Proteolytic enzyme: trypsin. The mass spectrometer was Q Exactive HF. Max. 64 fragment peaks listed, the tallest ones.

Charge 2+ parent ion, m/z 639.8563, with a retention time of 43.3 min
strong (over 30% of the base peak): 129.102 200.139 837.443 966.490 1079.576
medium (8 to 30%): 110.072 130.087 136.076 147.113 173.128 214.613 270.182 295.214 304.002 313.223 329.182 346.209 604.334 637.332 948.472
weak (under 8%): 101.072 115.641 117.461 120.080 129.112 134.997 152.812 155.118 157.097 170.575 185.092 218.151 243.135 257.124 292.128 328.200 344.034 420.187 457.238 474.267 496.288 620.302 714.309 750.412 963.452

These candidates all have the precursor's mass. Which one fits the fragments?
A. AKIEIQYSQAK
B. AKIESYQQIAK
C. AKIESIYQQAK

C = AKIESIYQQAK. Matches (b and y ions) = 9 for A, 10 for B and 12 for C.

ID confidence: 0.99
Peak labels: 147.11 y_1, 218.15 y_2, 346.21 y_3, 474.27 y_4, 637.33 y_5, 750.41 y_6, 837.44 y_7, 966.49 y_8, 1079.58 y_9, 604.33 y_10(2+), 200.14 b_2, 313.22 b_3, 129.10 y_1-H2O, 130.09 y_1-NH3, 328.20 y_3-H2O, 329.18 y_3-NH3, 457.24 y_4-NH3, 620.30 y_5-NH3, 948.47 y_8-H2O, 295.21 b_3-H2O, 243.14 IE internal, 257.12 QQ internal, 292.13 YQ internal, 420.19 YQQ internal, 101.07 Imm-Q, 136.08 Imm-Y